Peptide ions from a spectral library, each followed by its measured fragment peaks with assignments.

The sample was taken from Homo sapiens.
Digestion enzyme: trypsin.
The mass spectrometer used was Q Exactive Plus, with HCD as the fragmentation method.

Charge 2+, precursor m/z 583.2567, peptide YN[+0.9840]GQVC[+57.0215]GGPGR
1) 101.071;7 <immonium Q>
2) 102.055;5
3) 110.071;15
4) 120.081;6
5) 129.102;13
6) 136.076;100 <immonium Y>
7) 147.113;6
8) 173.055;5 <internal N[+0.9840]G>
9) 175.119;21 <y1>
10) 199.180;17
11) 200.139;5
12) 208.108;5
13) 252.108;6
14) 267.108;5
15) 279.097;7 <b2>
16) 301.114;17 <internal N[+0.9840]GQ>
17) 329.191;7 <y3>
18) 353.144;9
19) 386.212;6 <y4>
20) 400.182;5 <internal N[+0.9840]GQV>
21) 406.694;5
22) 414.246;7
23) 443.235;29 <y5>
24) 446.168;5 <b4-H2O>
25) 464.176;7 <b4>
26) 517.272;9
27) 530.740;16
28) 551.303;5
29) 574.801;6
30) 575.309;9
31) 603.266;58 <y6>
32) 646.318;5
33) 660.841;5
34) 702.333;29 <y7>
35) 777.355;5
36) 787.338;5
37) 830.389;7 <y8>
38) 887.412;15 <y9>
39) 940.331;13
40) 1002.436;31 <y10>
Reliability: near certain